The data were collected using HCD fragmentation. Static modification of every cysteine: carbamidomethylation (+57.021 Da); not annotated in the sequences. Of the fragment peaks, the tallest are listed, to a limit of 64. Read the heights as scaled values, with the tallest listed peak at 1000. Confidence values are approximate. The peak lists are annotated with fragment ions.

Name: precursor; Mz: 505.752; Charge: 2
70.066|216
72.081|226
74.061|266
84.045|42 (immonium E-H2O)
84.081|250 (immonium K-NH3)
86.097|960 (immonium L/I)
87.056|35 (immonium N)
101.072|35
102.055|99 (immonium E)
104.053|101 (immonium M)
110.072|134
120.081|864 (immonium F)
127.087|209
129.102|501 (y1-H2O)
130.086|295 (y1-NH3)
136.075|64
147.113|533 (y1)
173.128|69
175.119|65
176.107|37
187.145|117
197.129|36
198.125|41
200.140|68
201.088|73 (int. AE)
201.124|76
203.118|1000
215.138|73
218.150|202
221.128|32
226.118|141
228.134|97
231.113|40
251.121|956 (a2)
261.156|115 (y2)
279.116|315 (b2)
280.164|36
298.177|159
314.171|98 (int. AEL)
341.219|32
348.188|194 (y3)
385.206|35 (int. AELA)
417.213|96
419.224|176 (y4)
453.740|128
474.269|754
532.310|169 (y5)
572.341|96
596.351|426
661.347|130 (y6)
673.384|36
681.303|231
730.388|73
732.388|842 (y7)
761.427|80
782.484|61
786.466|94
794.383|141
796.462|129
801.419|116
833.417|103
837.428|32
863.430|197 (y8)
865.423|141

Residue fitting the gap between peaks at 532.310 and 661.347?
Between the peaks lies a gap of 129.037, matching glutamate (E), for which the residue mass is 129.043.

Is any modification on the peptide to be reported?
No, there is none to report.

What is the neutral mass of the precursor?
Mass (neutral) 1009.489 Da, computed as (m/z − 1.00728) × 2.

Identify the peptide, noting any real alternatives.
FMAELASNK
Confidence: 0.99

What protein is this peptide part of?
Spectrin beta chain, non-erythrocytic 1 (SPTBN1, Q01082), residues 1319 to 1327.